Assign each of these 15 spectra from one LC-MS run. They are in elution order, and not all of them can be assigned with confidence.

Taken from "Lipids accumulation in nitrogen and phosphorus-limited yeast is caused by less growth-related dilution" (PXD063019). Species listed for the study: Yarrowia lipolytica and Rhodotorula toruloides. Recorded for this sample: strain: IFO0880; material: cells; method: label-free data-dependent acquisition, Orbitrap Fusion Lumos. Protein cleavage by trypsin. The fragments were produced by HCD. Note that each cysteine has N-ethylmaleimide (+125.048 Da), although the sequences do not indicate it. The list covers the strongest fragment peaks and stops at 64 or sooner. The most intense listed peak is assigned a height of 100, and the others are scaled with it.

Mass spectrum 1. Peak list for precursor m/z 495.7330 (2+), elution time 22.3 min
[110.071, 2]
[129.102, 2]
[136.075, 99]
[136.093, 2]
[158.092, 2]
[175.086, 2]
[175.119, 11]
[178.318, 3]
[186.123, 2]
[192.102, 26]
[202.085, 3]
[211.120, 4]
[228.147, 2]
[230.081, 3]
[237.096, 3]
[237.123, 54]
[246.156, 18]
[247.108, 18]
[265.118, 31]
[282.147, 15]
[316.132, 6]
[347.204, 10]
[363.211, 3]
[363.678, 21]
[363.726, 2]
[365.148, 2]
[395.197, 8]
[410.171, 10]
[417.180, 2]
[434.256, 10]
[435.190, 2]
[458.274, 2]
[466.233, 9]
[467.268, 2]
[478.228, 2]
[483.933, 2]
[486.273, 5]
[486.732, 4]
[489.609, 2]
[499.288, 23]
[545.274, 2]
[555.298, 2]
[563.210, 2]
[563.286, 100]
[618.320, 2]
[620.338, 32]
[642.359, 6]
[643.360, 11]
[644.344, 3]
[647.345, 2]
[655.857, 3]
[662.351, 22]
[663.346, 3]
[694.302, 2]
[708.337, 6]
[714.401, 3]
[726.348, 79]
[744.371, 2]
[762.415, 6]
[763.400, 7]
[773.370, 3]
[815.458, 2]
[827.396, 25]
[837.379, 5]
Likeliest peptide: YTYPAM[Oxidation]TK (confidence 0.99)
Fragment ions: 563.286: y5 | 136.075: imm(Y) | 726.348: y6 | 237.123: a2 | 265.118: b2 | 827.396: y7 | 499.288: y5-64 | 662.351: y6-64 | 363.678: y6(2+) | 247.108: b2-18 | 282.147: y5(2+) | 410.171: b3-18 | 466.233: y4 | 395.197: y3 | 763.400: y7-64 | 708.337: y6-18 | 316.132: internal-PAM[Oxidation] | 486.732: parent-18(2+) | 417.180: internal-PAM[Oxidation]T | 129.102: y1-18 | 545.274: y5-18

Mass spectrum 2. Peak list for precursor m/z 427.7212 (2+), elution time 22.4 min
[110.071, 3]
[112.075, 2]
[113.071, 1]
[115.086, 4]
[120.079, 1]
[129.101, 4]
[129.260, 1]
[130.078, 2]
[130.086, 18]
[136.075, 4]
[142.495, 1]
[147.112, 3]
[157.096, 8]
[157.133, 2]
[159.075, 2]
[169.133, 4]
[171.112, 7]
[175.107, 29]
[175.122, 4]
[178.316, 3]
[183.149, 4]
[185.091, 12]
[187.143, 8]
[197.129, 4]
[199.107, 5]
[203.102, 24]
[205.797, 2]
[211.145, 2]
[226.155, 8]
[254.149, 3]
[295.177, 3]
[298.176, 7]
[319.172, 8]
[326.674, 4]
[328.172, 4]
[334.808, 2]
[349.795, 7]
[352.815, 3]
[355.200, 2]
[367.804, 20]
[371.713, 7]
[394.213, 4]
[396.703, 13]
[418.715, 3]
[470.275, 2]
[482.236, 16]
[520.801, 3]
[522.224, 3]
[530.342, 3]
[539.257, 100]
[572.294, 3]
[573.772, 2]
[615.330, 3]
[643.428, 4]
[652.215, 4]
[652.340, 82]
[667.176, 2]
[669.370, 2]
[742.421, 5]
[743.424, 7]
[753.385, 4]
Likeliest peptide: TTIGYGSR (confidence 0.99)
Fragment ions: 539.257: y5 | 652.340: y6 | 175.107: a2 | 203.102: b2 | 482.236: y4 | 185.091: b2-18 | 319.172: y3 | 298.176: b3-18 | 171.112: internal-IG | 136.075: imm(Y) | 753.385: y7 | 326.674: y6(2+) | 418.715: parent-18(2+) | 355.200: b4-18

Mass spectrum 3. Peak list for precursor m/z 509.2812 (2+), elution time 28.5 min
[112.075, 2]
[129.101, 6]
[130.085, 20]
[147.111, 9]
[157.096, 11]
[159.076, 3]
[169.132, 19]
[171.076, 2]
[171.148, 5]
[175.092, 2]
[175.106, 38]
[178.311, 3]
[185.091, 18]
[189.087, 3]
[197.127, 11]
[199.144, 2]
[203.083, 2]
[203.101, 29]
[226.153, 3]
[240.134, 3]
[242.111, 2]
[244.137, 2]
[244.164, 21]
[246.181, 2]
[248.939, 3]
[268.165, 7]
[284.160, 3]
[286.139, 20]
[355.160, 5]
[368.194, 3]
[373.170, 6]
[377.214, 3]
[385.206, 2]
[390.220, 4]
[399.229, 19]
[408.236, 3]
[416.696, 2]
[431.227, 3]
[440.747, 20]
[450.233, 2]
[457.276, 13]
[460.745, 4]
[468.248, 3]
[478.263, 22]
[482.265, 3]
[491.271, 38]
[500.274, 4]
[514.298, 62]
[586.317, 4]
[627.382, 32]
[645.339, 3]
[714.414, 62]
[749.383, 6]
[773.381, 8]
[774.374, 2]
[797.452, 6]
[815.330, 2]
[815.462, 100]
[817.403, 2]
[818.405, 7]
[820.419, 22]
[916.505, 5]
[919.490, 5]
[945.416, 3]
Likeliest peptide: TTTSLGPNVK (confidence 0.99)
Fragment ions: 815.462: y8 | 514.298: y5 | 714.414: y7 | 175.106: a2 | 627.382: y6 | 203.101: b2 | 130.085: y1-17 | 286.139: b3-18 | 399.229: y8-18(2+) | 185.091: b2-18 | 457.276: y4 | 147.111: y1 | 268.165: internal-LGP | 797.452: y8-18 | 129.101: y1-18 | 373.170: b4-18 | 916.505: y9 | 500.274: parent-18(2+) | 408.236: y8(2+) | 189.087: internal-TS | 368.194: internal-GPNV | 171.076: internal-TS-18 | 246.181: y2

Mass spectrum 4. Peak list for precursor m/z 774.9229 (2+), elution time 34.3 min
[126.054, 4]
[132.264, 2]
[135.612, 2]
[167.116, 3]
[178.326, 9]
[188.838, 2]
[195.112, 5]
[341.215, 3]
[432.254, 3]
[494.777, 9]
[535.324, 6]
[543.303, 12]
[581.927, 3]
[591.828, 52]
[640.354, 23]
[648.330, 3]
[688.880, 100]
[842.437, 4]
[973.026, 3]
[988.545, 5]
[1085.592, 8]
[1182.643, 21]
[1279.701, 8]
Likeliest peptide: TAPPPPPPTSAPPPPK (confidence 0.90)
Fragment ions: 688.880: y14(2+) | 591.828: y12(2+) | 640.354: y13(2+) | 1182.643: y12 | 543.303: y11(2+) | 494.777: y10(2+) | 1085.592: y11 | 1279.701: y13 | 535.324: y5 | 195.112: internal-PP | 988.545: y10 | 341.215: y3 | 167.116: internal-PP-28

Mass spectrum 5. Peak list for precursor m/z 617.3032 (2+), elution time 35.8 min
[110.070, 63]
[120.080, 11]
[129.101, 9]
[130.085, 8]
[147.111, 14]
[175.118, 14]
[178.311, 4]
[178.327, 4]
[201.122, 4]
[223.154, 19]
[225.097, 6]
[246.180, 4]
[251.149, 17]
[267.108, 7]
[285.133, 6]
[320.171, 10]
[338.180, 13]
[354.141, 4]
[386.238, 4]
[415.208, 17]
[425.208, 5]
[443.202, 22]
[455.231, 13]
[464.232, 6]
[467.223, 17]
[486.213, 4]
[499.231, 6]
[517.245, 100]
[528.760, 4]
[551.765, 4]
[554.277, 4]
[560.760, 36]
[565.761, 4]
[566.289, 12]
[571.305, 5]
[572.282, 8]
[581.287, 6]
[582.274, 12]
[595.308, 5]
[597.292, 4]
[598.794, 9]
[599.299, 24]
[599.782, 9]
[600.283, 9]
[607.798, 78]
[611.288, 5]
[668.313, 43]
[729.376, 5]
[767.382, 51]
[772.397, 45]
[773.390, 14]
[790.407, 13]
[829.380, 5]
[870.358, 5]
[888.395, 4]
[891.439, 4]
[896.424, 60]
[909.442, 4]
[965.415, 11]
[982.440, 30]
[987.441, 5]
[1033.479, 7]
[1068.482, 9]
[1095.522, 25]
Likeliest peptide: LSHEVGWSYR (confidence 0.99)
Fragment ions: 517.245: y8(2+) | 110.070: imm(H) | 896.424: b8 | 767.382: y6 | 668.313: y5 | 560.760: y9(2+) | 467.223: b4 | 175.118: y1 | 338.180: b3 | 566.289: b5 | 320.171: b3-18 | 1033.479: y8 | 267.108: internal-HE | 225.097: internal-SH | 425.208: y3 | 611.288: y4 | 201.122: b2 | 354.141: internal-SHE

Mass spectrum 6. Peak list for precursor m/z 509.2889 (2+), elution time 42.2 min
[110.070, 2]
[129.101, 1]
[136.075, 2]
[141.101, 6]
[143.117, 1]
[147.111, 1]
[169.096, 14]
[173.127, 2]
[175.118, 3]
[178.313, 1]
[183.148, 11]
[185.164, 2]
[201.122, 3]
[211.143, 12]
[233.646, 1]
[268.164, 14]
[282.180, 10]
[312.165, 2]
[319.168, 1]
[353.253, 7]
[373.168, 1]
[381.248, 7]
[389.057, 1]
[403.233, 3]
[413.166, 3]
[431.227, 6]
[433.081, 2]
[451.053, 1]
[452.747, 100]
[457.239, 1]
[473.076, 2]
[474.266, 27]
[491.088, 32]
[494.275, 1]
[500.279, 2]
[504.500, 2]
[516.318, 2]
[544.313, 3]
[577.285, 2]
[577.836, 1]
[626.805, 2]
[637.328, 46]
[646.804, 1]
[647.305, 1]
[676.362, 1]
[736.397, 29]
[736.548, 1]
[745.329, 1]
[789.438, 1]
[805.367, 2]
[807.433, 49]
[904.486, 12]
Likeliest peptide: LPAVYPTTR (confidence 0.99)
Fragment ions: 452.747: y8(2+) | 807.433: y7 | 637.328: y5 | 736.397: y6 | 474.266: y4 | 169.096: internal-PA | 268.164: internal-PAV | 904.486: y8 | 211.143: b2 | 183.148: a2 | 282.180: b3 | 381.248: b4 | 353.253: a4 | 141.101: internal-PA-28 | 431.227: internal-PAVY | 544.313: b5 | 175.118: y1 | 136.075: imm(Y) | 516.318: a5 | 500.279: parent-18(2+) | 457.239: y4-17 | 319.168: y5(2+)

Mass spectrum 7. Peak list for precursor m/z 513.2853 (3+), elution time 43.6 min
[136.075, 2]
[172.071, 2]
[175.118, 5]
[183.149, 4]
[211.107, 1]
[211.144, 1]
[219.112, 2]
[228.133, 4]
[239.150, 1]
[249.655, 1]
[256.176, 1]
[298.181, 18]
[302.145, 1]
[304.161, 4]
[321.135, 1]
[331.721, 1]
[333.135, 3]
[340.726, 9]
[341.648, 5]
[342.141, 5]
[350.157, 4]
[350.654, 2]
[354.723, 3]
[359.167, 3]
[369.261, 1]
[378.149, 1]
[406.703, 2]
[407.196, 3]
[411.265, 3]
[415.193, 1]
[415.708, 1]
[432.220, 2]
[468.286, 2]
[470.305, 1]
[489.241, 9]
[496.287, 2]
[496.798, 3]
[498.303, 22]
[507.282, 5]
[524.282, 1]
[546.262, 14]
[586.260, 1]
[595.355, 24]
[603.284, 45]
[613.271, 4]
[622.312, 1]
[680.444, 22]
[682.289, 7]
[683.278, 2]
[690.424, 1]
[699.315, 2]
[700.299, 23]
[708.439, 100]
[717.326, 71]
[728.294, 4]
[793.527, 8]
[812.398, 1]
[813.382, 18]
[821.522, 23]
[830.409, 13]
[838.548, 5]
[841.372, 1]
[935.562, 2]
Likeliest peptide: VRLEPIINGGGQER (confidence 0.99)
Fragment ions: 708.439: b6 | 717.326: y7 | 603.284: y6 | 595.355: b5 | 821.522: b7 | 700.299: y7-17 | 680.444: a6 | 498.303: b4 | 813.382: y8-17 | 298.181: b5(2+) | 546.262: y5 | 830.409: y8 | 489.241: y4 | 793.527: a7 | 175.118: y1 | 507.282: parent-18(3+) | 228.133: internal-IN | 183.149: internal-PI-28 | 304.161: y2 | 496.798: b9(2+) | 407.196: y8-17(2+) | 359.167: y7(2+) | 411.265: b7(2+) | 354.723: b6(2+) | 935.562: b8 | 172.071: internal-NG | 699.315: y7-18 | 432.220: y3 | 468.286: b8(2+) | 406.703: y8-18(2+) | 350.654: y7-17(2+) | 496.287: internal-RLEP | 256.176: b2 | 369.261: b3 | 211.144: internal-PI | 586.260: y6-17 | 415.708: y8(2+) | 812.398: y8-18 | 239.150: b2-17 | 302.145: y6(2+) | 470.305: a4 | 415.193: y3-17 | 249.655: b4(2+) | 690.424: b6-18

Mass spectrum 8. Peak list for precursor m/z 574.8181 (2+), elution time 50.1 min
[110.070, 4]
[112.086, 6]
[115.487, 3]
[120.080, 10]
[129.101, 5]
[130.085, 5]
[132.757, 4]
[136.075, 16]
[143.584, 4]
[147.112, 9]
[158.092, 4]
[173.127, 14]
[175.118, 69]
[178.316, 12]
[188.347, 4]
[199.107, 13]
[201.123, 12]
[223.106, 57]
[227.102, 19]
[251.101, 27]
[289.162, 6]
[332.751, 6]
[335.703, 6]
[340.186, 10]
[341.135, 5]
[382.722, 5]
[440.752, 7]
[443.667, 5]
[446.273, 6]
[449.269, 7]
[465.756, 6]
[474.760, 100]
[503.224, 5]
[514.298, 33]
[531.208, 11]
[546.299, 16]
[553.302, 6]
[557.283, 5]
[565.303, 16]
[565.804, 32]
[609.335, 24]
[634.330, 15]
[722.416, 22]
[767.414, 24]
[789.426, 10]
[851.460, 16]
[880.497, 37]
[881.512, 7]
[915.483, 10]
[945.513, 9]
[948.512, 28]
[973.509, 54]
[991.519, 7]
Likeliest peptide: ISPELYATVR (confidence 0.99)
Fragment ions: 474.760: y8(2+) | 175.118: y1 | 948.512: y8 | 609.335: y5 | 722.416: y6 | 227.102: internal-PE | 136.075: imm(Y) | 851.460: y7 | 173.127: a2 | 199.107: internal-PE-28 | 201.123: b2 | 340.186: internal-PEL | 446.273: y4 | 112.086: imm(R-17) | 465.756: y8-18(2+) | 158.092: y1-17

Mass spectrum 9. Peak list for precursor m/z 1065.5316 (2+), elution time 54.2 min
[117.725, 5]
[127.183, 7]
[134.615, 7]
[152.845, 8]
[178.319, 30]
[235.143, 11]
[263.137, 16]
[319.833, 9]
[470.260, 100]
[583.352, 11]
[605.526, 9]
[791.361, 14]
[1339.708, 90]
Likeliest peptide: VYVGDEQPAATDTTVLPPEK (confidence 0.60)
Fragment ions: 470.260: y4 | 1339.708: y13 | 263.137: b2 | 791.361: b7 | 235.143: a2 | 583.352: y5

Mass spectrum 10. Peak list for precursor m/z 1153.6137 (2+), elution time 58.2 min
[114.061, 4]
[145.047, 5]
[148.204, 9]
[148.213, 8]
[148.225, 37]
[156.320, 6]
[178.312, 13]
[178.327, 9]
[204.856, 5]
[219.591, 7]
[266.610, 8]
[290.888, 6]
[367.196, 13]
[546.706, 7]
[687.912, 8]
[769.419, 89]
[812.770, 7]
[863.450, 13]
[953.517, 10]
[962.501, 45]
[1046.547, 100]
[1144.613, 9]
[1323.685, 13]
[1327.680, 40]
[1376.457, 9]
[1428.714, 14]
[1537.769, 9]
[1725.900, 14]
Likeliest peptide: TLPAPTPSLTPSSTSVPPQAAASK (confidence 0.90)
Fragment ions: 1046.547: y22(2+) | 769.419: y8 | 962.501: y20(2+) | 1327.680: y14 | 1725.900: y18 | 863.450: y18(2+) | 367.196: internal-PAPT | 1144.613: parent-18(2+)

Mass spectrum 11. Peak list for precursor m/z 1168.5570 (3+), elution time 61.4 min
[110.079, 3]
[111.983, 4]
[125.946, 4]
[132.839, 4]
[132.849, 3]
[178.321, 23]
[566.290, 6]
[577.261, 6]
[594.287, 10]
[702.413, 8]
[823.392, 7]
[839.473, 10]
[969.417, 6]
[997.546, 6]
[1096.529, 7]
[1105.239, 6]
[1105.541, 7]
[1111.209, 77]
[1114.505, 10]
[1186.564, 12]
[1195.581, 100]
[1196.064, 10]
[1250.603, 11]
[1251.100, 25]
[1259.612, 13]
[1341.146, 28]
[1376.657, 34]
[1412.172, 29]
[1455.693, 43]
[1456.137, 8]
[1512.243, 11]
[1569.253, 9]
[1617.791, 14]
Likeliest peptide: DGPPNLSAAYQPTTASSTGNFEANSSVHGGQISLK (confidence 0.90)
Fragment ions: 1195.581: y24(2+) | 1111.209: y33(3+) | 1455.693: y29(2+) | 1376.657: y27(2+) | 1412.172: y28(2+) | 1341.146: y26(2+) | 1251.100: y25-17(2+) | 1617.791: y32(2+) | 1259.612: y25(2+) | 1186.564: y24-18(2+) | 1512.243: y30(2+) | 1250.603: y25-18(2+) | 839.473: y8 | 594.287: b6 | 1114.505: b11 | 1569.253: y31(2+) | 702.413: y7 | 823.392: b9 | 1096.529: y22(2+) | 969.417: b10-17 | 577.261: b6-17 | 566.290: a6

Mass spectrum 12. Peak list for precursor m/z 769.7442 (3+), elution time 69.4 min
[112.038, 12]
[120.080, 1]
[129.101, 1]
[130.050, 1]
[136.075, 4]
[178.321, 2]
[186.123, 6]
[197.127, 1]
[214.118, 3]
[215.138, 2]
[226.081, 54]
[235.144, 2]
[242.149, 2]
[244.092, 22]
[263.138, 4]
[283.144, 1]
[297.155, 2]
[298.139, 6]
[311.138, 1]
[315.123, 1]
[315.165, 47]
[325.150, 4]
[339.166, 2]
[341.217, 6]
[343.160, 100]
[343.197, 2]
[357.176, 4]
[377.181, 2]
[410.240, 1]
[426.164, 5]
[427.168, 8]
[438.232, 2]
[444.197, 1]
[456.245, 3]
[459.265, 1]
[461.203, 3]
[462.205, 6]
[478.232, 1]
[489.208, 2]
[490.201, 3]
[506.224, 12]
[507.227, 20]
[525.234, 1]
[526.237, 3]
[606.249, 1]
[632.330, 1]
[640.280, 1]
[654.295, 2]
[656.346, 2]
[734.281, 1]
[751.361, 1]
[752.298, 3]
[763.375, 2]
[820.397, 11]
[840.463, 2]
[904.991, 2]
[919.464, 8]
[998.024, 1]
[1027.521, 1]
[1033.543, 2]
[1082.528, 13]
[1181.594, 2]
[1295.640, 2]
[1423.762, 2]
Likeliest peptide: AAVAWEAGKPVSIEEITVDPPK (confidence 0.90)
Fragment ions: 341.217: y3 | 456.245: y4 | 438.232: y4-18 | 1423.762: y13 | 242.149: b3 | 1033.543: y19(2+) | 840.463: y16(2+) | 904.991: y17(2+) | 998.024: y18(2+) | 1027.521: y9 | 129.101: y1-18

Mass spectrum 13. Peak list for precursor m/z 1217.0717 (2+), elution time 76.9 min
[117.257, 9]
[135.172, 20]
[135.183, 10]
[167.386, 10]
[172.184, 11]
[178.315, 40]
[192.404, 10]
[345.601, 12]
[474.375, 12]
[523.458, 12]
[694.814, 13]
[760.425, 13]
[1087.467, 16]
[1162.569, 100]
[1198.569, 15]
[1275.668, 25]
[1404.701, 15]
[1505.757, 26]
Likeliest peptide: AGQVNEDDVTELPQEYLDLER (confidence 0.60)
Fragment ions: 1162.569: y9 | 1505.757: y12 | 1275.668: y10 | 1404.701: y11

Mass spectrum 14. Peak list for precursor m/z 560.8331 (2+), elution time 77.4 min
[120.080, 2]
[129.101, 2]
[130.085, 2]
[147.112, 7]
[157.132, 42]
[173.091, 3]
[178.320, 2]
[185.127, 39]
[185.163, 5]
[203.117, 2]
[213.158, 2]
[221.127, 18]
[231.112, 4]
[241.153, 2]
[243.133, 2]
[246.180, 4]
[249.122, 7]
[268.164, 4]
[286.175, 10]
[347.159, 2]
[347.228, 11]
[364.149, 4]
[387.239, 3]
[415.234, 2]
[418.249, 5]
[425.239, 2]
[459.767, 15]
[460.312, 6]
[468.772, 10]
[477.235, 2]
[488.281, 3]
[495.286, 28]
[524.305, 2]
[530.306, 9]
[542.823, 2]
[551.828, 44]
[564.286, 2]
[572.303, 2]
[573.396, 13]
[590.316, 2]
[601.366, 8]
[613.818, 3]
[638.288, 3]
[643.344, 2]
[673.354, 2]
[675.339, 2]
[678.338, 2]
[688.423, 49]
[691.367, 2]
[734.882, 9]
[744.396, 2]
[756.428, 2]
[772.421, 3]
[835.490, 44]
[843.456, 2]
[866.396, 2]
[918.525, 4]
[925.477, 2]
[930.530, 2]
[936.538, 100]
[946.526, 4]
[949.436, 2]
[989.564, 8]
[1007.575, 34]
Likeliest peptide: LATFDLLTVK (confidence 0.99)
Fragment ions: 936.538: y8 | 688.423: y6 | 551.828: parent-18(2+) | 835.490: y7 | 157.132: a2 | 185.127: b2 | 1007.575: y9 | 495.286: y9-18(2+) | 221.127: internal-TF-28 | 459.767: y8-18(2+) | 573.396: y5 | 347.228: y3 | 468.772: y8(2+) | 286.175: b3 | 989.564: y9-18 | 147.112: y1 | 249.122: internal-TF | 460.312: y4 | 418.249: y7(2+) | 246.180: y2 | 364.149: internal-TFD | 231.112: internal-TF-18 | 268.164: b3-18 | 918.525: y8-18 | 173.091: internal-AT | 130.085: y1-17 | 643.344: b6-18 | 120.080: imm(F) | 415.234: b4-18 | 129.101: y1-18 | 477.235: internal-TFDL | 756.428: b7-18
Probable co-eluting peptide: HTGNVELDTIIEIAR/3 at m/z 560.97, with 488.281: y4 | 601.366: y5 | 638.288: b6 | 866.396: b8

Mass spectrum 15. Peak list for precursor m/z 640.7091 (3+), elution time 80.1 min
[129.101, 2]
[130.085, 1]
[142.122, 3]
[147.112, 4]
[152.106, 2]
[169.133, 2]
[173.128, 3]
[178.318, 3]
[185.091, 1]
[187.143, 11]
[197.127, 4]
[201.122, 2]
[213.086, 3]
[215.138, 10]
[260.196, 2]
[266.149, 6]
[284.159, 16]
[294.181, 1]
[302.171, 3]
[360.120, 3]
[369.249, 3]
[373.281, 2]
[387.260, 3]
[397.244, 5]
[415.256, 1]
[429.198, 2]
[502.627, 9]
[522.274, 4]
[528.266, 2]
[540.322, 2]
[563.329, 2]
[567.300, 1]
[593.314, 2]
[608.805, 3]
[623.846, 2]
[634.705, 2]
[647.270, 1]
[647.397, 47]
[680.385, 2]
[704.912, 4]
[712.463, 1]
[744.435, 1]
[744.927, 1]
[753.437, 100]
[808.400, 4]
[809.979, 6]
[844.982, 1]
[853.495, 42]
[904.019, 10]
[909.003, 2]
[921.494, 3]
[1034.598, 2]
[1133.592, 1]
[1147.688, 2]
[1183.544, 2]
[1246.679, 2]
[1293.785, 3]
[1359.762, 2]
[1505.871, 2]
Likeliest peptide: LTSLPDPNTIRPLEILK (confidence 0.99)
Fragment ions: 753.437: y13(2+) | 647.397: y11(2+) | 853.495: y15(2+) | 284.159: b3-18 | 187.143: y3(2+) | 904.019: y16(2+) | 215.138: b2 | 809.979: y14(2+) | 397.244: b4-18 | 704.912: y12(2+) | 197.127: b2-18 | 147.112: y1 | 173.128: internal-SL-28 | 302.171: b3 | 387.260: a4 | 213.086: internal-PD | 1293.785: y11 | 260.196: y2 | 634.705: parent-18(3+) | 129.101: y1-18 | 201.122: internal-SL | 373.281: y3 | 540.322: y14(3+) | 1505.871: y13 | 415.256: b4 | 744.927: y13-17(2+) | 744.435: y13-18(2+) | 130.085: y1-17 | 712.463: y6 | 844.982: y15-17(2+) | 185.091: internal-PD-28